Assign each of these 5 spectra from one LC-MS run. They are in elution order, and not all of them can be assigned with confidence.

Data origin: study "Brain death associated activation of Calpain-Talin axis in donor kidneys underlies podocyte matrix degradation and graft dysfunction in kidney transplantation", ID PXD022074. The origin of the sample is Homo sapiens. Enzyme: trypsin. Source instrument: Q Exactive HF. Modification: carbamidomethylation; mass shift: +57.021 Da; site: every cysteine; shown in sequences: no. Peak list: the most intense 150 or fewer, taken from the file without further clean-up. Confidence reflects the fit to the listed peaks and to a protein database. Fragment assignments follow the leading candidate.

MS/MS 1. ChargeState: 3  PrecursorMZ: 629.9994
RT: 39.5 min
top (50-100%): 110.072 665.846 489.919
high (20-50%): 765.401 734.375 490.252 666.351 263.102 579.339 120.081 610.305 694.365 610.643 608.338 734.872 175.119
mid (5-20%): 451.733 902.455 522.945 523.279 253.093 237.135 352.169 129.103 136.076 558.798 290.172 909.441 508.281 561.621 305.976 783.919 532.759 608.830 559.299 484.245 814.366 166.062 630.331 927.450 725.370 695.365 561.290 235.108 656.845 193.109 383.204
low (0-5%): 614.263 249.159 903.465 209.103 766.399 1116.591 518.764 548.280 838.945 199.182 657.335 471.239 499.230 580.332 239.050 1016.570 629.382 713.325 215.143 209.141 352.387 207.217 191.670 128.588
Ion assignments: none
Call: unassigned

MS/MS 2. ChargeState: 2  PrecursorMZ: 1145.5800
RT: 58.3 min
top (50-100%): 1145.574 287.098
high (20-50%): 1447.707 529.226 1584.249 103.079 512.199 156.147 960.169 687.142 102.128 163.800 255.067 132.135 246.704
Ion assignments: 1447.707 is y13, 287.098 is b3 +DGN, 529.226 is b5 +IE, 512.199 is b5-NH3
Call: DGNIEITVGSDMKNQIEQLGK selected as M+1
Confidence in the match: 0.60

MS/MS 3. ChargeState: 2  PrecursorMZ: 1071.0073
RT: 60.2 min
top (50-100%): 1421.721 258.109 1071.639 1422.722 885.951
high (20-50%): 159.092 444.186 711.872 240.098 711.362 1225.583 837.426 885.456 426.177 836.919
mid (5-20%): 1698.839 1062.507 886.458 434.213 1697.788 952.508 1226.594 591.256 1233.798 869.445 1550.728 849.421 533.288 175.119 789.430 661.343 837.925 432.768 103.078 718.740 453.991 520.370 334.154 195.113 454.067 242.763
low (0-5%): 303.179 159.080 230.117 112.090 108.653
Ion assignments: 175.119 is y1 +R, 303.179 is y2 +Q, 434.213 is y3 +M, 533.288 is y4 +V, 661.343 is y5 +Q, 789.430 is y6 +K, 952.508 is y7 +Y, 1225.583 is y10 +GSE, 1421.721 is y12 +PV, 711.362 is y12 2+, 849.421 is y14 2+ +FE, 258.109 is b2 +[Acetyl]-TN, 444.186 is b3 +W, 591.256 is b4 +F, 240.098 is b2-H2O, 426.177 is b3-H2O, 230.117 is a2, 1062.507 is prec-NH3 2+, 334.154 is WF internal, 159.092 is immonium W, 1226.594 is y10 isotope, 1422.722 is y12 isotope
Call: [Acetyl]-TNWFEPVGSEYKQVMQR
Confidence in the match: 0.85
Theoretical neutral mass: 2140.0048 Da
Share of listed intensity explained: 60%

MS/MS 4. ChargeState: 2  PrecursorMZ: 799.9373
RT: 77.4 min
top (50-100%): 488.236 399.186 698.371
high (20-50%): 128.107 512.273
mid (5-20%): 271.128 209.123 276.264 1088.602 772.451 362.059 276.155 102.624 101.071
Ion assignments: 276.155 is y2 +EK, 488.236 is y4 +PD, 698.371 is y6 +PL, 271.128 is b2 +[Acetyl]-LD, 399.186 is b3 +Q, 512.273 is b4 +L, 128.107 is a1, 101.071 is immonium Q
Call: [Acetyl]-LDQLIYIPLPDEK
Confidence in the match: 0.90
Theoretical neutral mass: 1597.8603 Da
Share of listed intensity explained: 83%

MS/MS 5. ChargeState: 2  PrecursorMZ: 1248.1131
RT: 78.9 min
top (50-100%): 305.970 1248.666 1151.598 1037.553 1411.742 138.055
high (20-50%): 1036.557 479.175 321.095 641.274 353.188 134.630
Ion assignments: 1036.557 is y9, 1151.598 is y10 +N[Deamidated], 1411.742 is y12 +FL, 479.175 is b4
Call: FDTDVELTYFLN[Deamidated]GGILNYMIR
Confidence in the match: 0.55